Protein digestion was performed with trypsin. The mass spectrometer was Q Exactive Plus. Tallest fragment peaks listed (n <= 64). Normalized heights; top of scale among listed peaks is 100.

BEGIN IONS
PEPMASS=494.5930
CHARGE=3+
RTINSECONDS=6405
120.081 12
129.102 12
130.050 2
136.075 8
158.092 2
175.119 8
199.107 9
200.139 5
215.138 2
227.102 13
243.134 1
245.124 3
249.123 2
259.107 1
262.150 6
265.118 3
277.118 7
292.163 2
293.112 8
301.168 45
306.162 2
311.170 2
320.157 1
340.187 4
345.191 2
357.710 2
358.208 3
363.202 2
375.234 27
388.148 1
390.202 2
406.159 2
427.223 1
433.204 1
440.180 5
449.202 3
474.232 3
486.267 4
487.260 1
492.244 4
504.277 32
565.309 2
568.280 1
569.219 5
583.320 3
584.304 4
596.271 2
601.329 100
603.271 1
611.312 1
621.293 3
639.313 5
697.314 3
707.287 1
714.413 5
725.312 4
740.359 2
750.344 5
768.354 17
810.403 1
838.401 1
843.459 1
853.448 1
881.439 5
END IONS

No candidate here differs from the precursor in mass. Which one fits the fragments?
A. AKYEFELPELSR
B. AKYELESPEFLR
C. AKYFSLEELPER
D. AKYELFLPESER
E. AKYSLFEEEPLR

Selected: A, AKYEFELPELSR.

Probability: 99%
Labelled peaks: Imm-F 120.08, Imm-Y 136.08, y1-NH3 158.09, y1 175.12, int PE-CO 199.11, b2 200.14, int EL-CO 215.14, int PE 227.10, int EL 243.13, y2-NH3 245.12, int EF-CO 249.12, int EF-H2O 259.11, y2 262.15, int YE-CO 265.12, int EF 277.12, y5-H2O²⁺ 292.16, int YE 293.11, y5²⁺ 301.17, b5²⁺ 320.16, int ELP 340.19, b3-H2O 345.19, y6²⁺ 357.71, y3-NH3 358.21, b3 363.20, y3 375.23, int EFE-H2O 388.15, int FEL 390.20, int EFE 406.16, int YEF 440.18, b4-H2O 474.23, y4-H2O 486.27, b4 492.24, y4 504.28, int KYEF 568.28, int YEFE 569.22, y5-H2O 583.32, y5-NH3 584.30, y5 601.33, b5 639.31, y6 714.41, a6 740.36, b6-H2O 750.34, b6 768.35, y7 843.46, a7 853.45, b7 881.44